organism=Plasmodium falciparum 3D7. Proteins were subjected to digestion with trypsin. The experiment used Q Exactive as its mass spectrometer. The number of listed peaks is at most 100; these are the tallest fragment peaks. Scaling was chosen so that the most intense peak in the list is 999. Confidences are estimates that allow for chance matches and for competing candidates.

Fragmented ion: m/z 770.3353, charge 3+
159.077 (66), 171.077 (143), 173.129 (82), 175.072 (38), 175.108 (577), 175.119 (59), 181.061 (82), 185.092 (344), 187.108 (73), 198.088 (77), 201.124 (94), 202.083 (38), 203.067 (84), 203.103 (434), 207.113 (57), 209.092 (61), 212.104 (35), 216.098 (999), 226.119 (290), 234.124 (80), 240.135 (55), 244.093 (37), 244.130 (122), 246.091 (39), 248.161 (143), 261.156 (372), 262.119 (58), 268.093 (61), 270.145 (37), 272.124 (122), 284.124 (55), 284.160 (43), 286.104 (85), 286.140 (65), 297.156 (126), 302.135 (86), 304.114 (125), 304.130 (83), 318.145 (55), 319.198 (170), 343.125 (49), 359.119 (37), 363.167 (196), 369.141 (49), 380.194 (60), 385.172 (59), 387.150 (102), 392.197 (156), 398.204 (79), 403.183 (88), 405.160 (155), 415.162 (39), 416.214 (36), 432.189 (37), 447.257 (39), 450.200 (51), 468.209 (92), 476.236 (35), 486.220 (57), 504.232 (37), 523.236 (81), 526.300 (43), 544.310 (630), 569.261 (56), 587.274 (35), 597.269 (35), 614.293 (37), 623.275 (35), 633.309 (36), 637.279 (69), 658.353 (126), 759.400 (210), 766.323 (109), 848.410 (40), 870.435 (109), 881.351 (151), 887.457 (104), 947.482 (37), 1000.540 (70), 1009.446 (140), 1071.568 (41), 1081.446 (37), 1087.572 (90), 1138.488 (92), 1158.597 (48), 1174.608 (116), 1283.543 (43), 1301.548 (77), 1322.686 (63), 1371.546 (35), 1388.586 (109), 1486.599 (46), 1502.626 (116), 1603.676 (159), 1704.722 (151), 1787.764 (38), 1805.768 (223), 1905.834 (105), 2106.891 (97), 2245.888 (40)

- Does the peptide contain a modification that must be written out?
  No.

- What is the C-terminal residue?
  Lysine [K].

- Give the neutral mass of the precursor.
  In daltons, 2307.984, from (m/z − 1.00728) × 3.

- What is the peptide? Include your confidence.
  1) TTSDVTTTNSYEKDENMMNK | 0.99

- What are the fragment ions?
  175.108 a2
185.092 b2-H2O
203.103 b2
244.130 y2-NH3
261.156 y2
262.119 y4(2+)
272.124 b3-H2O
284.124 internal SDV-H2O
286.104 internal TSD-H2O
302.135 internal SDV
304.114 internal TSD
359.119 internal DEN
387.150 b4-H2O
392.197 y3
403.183 internal TSDV
405.160 b4
476.236 a5
486.220 b5-H2O
504.232 b5
523.236 y4
637.279 y5
766.323 y6
881.351 y7
1009.446 y8
1138.488 y9
1301.548 y10
1371.546 y11-NH3
1388.586 y11
1502.626 y12
1603.676 y13
1704.722 y14
1787.764 y15-H2O
1805.768 y15
2106.891 y18

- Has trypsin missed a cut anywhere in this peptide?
  Total missed: 1 (after K13).

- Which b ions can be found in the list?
  b2, b4 and b5.

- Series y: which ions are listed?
  y2, y3, y4, y5, y6, y7, y8, y9, y10, y11, y12, y13, y14, y15 and y18.

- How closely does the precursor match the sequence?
  The error is +0.2 ppm, given a calculated m/z of 770.3351.